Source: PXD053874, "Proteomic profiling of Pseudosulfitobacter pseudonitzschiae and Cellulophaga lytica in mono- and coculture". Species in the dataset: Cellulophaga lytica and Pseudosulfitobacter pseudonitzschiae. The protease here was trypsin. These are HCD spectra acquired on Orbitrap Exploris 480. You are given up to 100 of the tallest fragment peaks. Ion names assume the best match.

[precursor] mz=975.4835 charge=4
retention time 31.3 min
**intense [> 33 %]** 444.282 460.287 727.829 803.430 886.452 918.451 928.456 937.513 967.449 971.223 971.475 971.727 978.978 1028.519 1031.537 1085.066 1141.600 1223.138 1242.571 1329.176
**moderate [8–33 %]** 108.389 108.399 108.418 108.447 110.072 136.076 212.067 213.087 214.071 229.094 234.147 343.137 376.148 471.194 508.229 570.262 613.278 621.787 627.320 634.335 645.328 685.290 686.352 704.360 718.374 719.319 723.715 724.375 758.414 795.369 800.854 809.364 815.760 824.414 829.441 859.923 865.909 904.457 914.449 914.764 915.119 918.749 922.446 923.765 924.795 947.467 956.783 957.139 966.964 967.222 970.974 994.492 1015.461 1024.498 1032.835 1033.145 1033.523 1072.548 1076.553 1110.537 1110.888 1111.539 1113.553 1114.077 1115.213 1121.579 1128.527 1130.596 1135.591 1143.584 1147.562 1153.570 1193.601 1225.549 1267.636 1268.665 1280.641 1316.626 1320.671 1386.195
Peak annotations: 460.287 = y4, 704.360 = y6 +ED, 803.430 = y7 +V, 918.451 = y8 +D, 1031.537 = y9 +L, 1130.596 = y10 +V, 634.335 = y11++ +H, 824.414 = y14++ +HQD, 859.923 = y15++ +A, 928.456 = y16++ +H, 978.978 = y17++ +T, 1028.519 = y18++ +V, 1085.066 = y19++ +L, 723.715 = y19+++, 1141.600 = y20++ +I, 1223.138 = y21++ +Y, 815.760 = y21+++, 1280.641 = y22++ +D, 1329.176 = y23++ +P, 886.452 = y23+++, 1386.195 = y24++ +N, 1110.537 = y29+++, 1143.584 = y30+++ +V, 229.094 = b2 +NN, 343.137 = b3 +N, 471.194 = b4 +Q, 570.262 = b5 +V, 685.290 = b6 +D, 1015.461 = b9 +KDS, 508.229 = b9++, 1128.527 = b10 +L, 1242.571 = b11 +N, 621.787 = b11++, 727.829 = b13++ +PD, 809.364 = b14++ +Y, 865.909 = b15++ +I, 922.446 = b16++ +L, 1316.626 = b23++, 923.765 = b24+++ +H, 956.783 = b25+++ +V, 994.492 = b26+++ +L, 1032.835 = b27+++ +D, 686.352 = y6-H2O, 1076.553 = y19-NH3++, 1320.671 = y23-NH3++, 212.067 = b2-NH3, 795.369 = b7-H2O, 1225.549 = b11-NH3, 613.278 = b11-NH3++, 719.319 = b13-NH3++, 800.854 = b14-NH3++, 970.974 = prec-H2O++++, 971.223 = prec-NH3++++, 213.087 = int. PD, 110.072 = imm H, 136.076 = imm Y, 971.475 = prec-NH3++++ M+1, 971.727 = prec-NH3++++ M+2
ID: NNNQVDKDSLNPDYILVTHAHQDHVLDVEDIATR (99%)
Molecular formula: C166H260N50O59
Intensity explained: 68%
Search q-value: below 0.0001
Species: Cellulophaga lytica
Neutral mass: 3897.905 Da
Order taken from the database: K7-S9, H21-D23, E29-D30, I31-R34